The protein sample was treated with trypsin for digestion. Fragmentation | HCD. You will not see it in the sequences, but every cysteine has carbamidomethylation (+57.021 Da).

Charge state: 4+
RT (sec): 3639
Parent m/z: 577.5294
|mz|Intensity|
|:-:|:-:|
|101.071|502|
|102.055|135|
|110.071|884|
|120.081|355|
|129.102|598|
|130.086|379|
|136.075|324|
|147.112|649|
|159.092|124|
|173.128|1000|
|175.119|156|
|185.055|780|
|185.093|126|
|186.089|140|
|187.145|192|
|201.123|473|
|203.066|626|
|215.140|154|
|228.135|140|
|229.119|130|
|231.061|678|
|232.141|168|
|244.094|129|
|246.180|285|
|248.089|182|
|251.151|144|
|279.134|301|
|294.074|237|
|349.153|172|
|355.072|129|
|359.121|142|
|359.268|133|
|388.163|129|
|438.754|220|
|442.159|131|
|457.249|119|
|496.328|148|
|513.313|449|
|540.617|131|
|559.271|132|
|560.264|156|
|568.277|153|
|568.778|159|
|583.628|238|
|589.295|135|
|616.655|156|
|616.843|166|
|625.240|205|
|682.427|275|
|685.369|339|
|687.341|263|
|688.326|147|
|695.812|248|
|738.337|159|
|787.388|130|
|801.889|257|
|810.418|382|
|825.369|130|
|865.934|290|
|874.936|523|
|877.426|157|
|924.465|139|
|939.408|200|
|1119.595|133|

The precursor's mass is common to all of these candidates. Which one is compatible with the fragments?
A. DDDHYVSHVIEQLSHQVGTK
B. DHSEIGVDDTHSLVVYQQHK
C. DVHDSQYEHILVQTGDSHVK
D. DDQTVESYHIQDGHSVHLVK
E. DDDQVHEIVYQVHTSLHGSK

Candidate D. Matching b and y ions: 2 for A, 2 for B, 2 for C, 18 for D and 2 for E.

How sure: firm
Fragment ions:
immonium Q	101.071
immonium E	102.055
immonium H	110.071
y1-H2O	129.102
y1-NH3	130.086
immonium Y	136.075
y1	147.112
internal TV-CO	173.128
internal TV	201.123
a2	203.066
internal VE	229.119
b2	231.061
internal DQ	244.094
y2	246.180
internal HI	251.151
b3	359.121
y3	359.268
internal SYH	388.163
y8 2+	438.754
b4-H2O	442.159
y12 3+	457.249
y4	496.328
y14 3+	540.617
y15 3+	583.628
y16 3+	616.655
y11 2+	616.843
y6	682.427
y12 2+	685.369
y14-NH3 2+	801.889
y14 2+	810.418
y15-H2O 2+	865.934
y15 2+	874.936
y16 2+	924.465
y10	1119.595